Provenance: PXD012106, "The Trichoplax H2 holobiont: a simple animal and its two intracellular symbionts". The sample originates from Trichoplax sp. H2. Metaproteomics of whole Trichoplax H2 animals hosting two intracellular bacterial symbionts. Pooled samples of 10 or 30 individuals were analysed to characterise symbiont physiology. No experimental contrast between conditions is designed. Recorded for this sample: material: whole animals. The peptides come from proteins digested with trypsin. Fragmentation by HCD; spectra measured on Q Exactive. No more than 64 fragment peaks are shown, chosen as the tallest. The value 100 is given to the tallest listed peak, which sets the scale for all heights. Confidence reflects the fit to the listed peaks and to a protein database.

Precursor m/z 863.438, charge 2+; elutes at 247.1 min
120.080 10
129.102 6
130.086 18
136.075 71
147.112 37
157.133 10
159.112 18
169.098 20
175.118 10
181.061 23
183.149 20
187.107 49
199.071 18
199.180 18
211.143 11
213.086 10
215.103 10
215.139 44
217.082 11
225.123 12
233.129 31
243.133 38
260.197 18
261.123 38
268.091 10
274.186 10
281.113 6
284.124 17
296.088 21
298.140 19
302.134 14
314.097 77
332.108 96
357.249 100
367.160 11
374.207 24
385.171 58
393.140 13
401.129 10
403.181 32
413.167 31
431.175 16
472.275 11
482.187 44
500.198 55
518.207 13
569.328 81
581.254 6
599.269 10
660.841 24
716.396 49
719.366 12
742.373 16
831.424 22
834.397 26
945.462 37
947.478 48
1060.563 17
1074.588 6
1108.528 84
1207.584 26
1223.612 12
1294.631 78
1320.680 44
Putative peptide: EIYPYILDQTSEVR
Match confidence: near certain
PTMs: none; Formula: C78H120N18O26; Cleavages seen: 8 of 13; Residues the ladder does not order: E1-I2, P4-Y5, Q9-E12
Peaks accounted for: {"imm Y": 136.075, "y_1": 175.118, "a_2": 215.139, "b_2-H2O": 225.123, "b_2": 243.133, "y_2": 274.186, "int(IYP)": 374.207, "y_11^2": 660.841, "y_6": 719.366, "y_12^2": 742.373, "y_7": 834.397, "y_8": 947.478, "y_9": 1060.563, "y_11": 1320.680}
Likely also present: ESDVSVYNDFPDPIK, 2+, precursor 862.90. Ions: y_1 147.112, b_2 217.082, y_2 260.197, b_3 332.108, y_3 357.249, b_4 431.175, y_4 472.275, b_5 518.207, y_5 569.328, y_6 716.396, y_7 831.424, y_8 945.462, y_9 1108.528, y_11 1294.631